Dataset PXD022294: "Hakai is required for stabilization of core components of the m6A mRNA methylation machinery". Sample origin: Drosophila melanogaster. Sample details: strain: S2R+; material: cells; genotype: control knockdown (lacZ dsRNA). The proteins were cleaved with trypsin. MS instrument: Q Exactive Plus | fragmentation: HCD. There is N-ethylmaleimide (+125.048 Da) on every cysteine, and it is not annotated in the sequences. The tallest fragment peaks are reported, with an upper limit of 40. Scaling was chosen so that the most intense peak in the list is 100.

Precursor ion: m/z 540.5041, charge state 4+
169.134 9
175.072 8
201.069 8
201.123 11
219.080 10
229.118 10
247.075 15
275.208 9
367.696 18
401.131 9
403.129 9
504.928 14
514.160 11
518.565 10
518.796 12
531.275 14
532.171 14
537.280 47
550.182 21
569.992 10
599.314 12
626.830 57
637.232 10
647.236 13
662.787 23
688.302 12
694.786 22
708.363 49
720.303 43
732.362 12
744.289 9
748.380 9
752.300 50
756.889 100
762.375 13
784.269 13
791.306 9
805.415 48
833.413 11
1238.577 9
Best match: MDSSEPPYSEARYEEIKK [0.90]
Modifications: none | Theoretical neutral mass: 2157.9888 Da | Error: -0.7 ppm | Matched intensity: 56% | Protein match: Elongation factor 1-alpha 1 (eEF1alpha1, P08736) | Organism: Drosophila melanogaster | Residues whose order the peaks leave open: M1-D2, S3-E5, S9-E10, A11-I16
What each peak is:
- internal SS, 175.072
- a2, 219.080
- b2, 247.075
- y2, 275.208
- b4-18, 403.129
- y12(3+), 504.928
- y8(2+), 518.796
- b5-18, 532.171
- y13(3+), 537.280
- b5, 550.182
- y10(2+), 626.830
- b6, 647.236
- y11(2+), 708.363
- b7, 744.289
- y12-17(2+), 748.380
- y12(2+), 756.889
- y13(2+), 805.415
Likely co-fragmented peptide: LDDRVYAM[+15.9949]DCM[+15.9949]K/3 at m/z 539.56, with b2 229.118, b5 599.314, y4 637.232, b6 762.375, y5 784.269, b7 833.413